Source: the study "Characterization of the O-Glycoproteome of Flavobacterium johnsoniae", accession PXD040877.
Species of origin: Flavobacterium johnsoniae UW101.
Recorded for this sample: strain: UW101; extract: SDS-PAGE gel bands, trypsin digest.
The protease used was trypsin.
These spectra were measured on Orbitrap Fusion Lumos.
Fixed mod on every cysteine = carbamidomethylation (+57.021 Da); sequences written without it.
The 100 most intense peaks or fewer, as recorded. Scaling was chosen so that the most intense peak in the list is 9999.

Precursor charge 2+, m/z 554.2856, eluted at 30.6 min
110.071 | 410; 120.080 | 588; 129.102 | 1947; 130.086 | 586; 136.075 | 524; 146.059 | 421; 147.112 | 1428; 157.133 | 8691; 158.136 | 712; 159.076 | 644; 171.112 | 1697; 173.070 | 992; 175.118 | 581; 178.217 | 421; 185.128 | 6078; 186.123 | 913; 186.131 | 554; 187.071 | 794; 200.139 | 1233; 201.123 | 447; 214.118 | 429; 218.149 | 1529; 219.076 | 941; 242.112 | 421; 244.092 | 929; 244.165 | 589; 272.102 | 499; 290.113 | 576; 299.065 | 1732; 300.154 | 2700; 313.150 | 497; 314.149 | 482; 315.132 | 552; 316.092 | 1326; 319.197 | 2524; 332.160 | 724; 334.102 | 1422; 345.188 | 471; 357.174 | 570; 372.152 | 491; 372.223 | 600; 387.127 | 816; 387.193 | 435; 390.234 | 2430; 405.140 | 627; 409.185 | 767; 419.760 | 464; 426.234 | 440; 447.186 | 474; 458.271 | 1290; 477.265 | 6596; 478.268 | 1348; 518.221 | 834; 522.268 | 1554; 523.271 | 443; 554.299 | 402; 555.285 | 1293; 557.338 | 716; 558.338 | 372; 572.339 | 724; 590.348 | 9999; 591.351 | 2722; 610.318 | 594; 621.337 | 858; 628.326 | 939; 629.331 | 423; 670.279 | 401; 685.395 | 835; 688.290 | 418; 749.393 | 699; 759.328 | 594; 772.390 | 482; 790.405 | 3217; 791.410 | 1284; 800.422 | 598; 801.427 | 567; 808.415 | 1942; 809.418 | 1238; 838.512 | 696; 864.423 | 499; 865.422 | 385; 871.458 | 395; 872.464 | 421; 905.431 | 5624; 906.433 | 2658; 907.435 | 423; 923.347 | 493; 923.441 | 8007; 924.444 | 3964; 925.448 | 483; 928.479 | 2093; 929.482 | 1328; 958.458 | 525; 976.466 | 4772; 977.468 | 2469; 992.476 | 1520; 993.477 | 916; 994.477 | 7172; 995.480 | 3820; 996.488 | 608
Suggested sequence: IADW[+31.9898]LSATAK
Estimated probability: 90%
Could also be: none in contention
Elemental formula: C49H78N12O17 | Precursor mass error: -3.7 ppm | Share of listed intensity explained: 71% | Bond coverage: 9 of 9 | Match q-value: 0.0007 | Source protein: SusC-like TonB-dependent receptor (Fjoh_0403, A5FMY7) | Species: Flavobacterium johnsoniae | Residues the ladder does not order: none
Annotated peaks: 590.35 y6, 157.13 a2, 923.44 y8, 994.48 y9, 477.27 y5, 185.13 b2, 905.43 y8-H2O, 976.47 y9-H2O, 924.44 y8 isotope, 995.48 y9 isotope, 790.41 y7-H2O, 591.35 y6 isotope, 300.15 b3, 906.43 y8-H2O isotope, 319.20 y3, 977.47 y9-H2O isotope, 390.23 y4, 129.10 y1-H2O, 808.42 y7, 218.15 y2, 147.11 y1, 334.10 internal-DW[+31.9898], 478.27 y5 isotope, 791.41 y7-H2O isotope, 809.42 y7 isotope, 200.14 y2-H2O, 518.22 b4, 187.07 internal-AD, 332.16 internal-W[+31.9898]L, 572.34 y6-H2O, 158.14 a2 isotope, 159.08 internal-SA, 405.14 internal-ADW[+31.9898], 996.49 y9 2nd isotope, 372.22 y4-H2O, 130.09 y1-NH3, 186.13 b2 isotope, 925.45 y8 2nd isotope, 447.19 internal-DW[+31.9898]L, 201.12 y2-NH3, 907.44 y8-H2O 2nd isotope